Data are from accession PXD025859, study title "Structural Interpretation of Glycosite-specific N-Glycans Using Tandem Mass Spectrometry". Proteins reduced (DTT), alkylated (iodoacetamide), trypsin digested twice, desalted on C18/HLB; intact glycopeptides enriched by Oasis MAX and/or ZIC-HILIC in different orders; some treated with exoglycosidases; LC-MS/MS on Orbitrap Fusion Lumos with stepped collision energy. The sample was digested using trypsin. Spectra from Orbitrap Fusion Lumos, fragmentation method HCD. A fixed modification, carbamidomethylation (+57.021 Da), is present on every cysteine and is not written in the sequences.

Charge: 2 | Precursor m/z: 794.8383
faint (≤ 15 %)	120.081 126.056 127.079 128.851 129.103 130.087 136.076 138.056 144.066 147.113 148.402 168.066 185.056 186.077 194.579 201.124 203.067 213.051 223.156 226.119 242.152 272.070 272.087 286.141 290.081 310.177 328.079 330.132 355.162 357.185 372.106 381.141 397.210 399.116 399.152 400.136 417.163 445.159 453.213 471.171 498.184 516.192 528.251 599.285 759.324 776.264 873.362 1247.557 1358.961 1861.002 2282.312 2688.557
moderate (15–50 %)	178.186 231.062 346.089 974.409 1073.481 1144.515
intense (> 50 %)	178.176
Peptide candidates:
1. DN[Deamidated]DVAVTNCAMSYK [98%]
Mods: deamidation on N2 | Explained intensity: 44% | Backbone bonds with an ion: 12 of 13 | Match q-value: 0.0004 | Residues the ladder does not order: D1-N2
Marked peaks: y1-H2O (129.103) | y1-NH3 (130.087) | imm(Y) (136.076) | y1 (147.113) | a2 (203.067) | b2-H2O (213.051) | b2 (231.062) | internal-DVA (286.141) | y2 (310.177) | b3-H2O (328.079) | internal-N[Deamidated]DV (330.132) | b3 (346.089) | y3 (397.210) | a4 (417.163) | b4 (445.159) | b5-H2O (498.184) | b5 (516.192) | y4 (528.251) | y5 (599.285) | y6 (759.324) | y7 (873.362) | y8 (974.409) | y9 (1073.481) | y10 (1144.515)